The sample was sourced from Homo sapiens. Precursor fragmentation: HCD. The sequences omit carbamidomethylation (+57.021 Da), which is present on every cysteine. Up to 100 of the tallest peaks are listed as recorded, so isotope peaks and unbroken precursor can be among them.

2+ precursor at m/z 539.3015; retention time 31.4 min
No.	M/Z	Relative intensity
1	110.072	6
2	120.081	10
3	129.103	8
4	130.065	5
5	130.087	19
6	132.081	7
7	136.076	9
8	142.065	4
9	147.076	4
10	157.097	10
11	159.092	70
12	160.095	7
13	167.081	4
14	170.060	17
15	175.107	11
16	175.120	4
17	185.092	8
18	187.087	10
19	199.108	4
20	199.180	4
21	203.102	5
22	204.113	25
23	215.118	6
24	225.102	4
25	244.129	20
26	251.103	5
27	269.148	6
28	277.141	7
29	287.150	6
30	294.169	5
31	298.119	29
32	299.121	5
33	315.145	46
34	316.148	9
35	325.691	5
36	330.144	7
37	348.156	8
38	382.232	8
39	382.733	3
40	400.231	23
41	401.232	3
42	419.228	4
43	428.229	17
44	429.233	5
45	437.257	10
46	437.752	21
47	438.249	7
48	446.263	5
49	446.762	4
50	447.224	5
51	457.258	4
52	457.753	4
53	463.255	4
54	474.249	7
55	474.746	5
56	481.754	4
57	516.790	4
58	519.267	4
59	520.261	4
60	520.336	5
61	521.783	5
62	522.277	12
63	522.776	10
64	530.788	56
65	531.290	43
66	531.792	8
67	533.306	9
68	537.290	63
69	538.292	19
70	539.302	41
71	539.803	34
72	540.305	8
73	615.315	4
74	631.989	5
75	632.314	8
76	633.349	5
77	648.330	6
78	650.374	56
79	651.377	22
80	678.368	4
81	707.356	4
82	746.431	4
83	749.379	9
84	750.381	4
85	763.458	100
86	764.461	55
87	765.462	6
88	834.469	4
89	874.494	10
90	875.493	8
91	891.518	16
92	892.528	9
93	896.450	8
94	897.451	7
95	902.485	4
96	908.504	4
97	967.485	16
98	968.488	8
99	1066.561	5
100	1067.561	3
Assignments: 763.458 y6+; 159.092 Imm-W; 537.290 y4+; 530.788 prec-NH3++; 650.374 y5+; 764.461 y6+ 13C; 315.145 b2+; 531.290 prec-NH3++ 13C; 539.302 prec++; 539.803 prec++ 13C; 298.119 b2-NH3+; 400.231 y3+; 651.377 y5+ 13C; 437.752 y7-NH3++; 244.129 y2+; 538.292 y4+ 13C; 428.229 b3+; 891.518 y7+; 874.494 y7-NH3+; 316.148 b2+ 13C; 892.528 y7+ 13C; 540.305 prec++ 13C2; 531.792 prec-NH3++ 13C2; 382.232 y6++; 875.493 y7-NH3+ 13C; 160.095 Imm-W 13C; 438.249 y7-NH3++ 13C; 287.150 a2+; 110.072 Imm-H; 765.462 y6+ 13C2; 269.148 y4++; 520.336 int. LLHR; 633.349 y5-NH3+; 294.169 int. HR; 446.263 y7++; 429.233 b3+ 13C; 325.691 y5++; 299.121 b2-NH3+ 13C; 520.261 y4-NH3+; 746.431 y6-NH3+; 457.258 b7-H2O++; 834.469 b6+; 147.076 y1+; 457.753 b7-NH3++; 678.368 b5+; 446.762 y7++ 13C; 401.232 y3+ 13C; 382.733 y6++ 13C
Candidate peptides:
- WQLLHRPQ (near certain, 99%)
Mods: none
Chemical formula: C50H76N16O11
Intensity explained: 71%
Source protein: Thrombospondin-3 (THBS3, P49746)
Residues the ladder does not order: none